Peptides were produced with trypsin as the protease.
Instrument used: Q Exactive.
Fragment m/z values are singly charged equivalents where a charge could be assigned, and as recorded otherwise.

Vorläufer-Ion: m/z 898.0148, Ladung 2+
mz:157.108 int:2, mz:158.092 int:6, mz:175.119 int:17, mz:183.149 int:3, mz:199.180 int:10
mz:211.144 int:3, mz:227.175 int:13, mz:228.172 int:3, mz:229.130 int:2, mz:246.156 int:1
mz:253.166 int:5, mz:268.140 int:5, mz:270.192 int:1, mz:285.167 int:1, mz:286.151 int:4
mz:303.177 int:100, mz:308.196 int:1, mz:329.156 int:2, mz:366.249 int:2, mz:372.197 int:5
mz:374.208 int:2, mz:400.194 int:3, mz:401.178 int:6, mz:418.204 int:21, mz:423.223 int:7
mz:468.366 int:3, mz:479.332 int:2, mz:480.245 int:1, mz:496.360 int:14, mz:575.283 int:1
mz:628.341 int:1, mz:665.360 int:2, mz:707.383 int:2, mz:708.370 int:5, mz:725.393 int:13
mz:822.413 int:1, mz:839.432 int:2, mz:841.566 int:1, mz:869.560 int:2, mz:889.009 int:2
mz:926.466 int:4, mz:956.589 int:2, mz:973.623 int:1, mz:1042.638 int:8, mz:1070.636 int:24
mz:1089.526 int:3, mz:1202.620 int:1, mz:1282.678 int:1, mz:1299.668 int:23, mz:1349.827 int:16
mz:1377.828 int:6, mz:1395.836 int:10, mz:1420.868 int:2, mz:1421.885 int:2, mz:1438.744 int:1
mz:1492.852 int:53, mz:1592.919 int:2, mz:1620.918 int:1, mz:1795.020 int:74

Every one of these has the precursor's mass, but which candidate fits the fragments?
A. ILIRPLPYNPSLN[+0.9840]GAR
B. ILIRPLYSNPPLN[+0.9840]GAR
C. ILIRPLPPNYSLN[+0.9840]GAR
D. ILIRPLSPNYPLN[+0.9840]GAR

Option B, ILIRPLYSNPPLN[+0.9840]GAR.

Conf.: secure
Annotated peaks: y1 (175.119), y2 (246.156), y3 (303.177), y4 (418.204), y6 (628.341), y7 (725.393), y8 (839.432), y9 (926.466), y10 (1089.526), y11 (1202.620), y12 (1299.668), b2 (227.175), b4 (496.360), b7 (869.560), b8 (956.589), b9 (1070.636), b12 (1377.828), b13 (1492.852), b15 (1620.918), y1-H2O (157.108), y1-NH3 (158.092), y2-NH3 (229.130), y3-H2O (285.167), y3-NH3 (286.151), y4-H2O (400.194), y4-NH3 (401.178), y7-NH3 (708.370), y8-NH3 (822.413), y13-NH3 (1438.744), b4-NH3 (479.332), a2 (199.180), a4 (468.366), a7 (841.566), a9 (1042.638), a12 (1349.827), a15 (1592.919), p-H2O^2+ (889.009), p (1795.020), internal PL-CO (183.149), internal PL (211.144), internal IR (270.192), internal PPL (308.196), internal PLY (374.208), internal PPLN[+0.9840] (423.223), internal PPLN[+0.9840]G (480.245), internal PLYSN (575.283)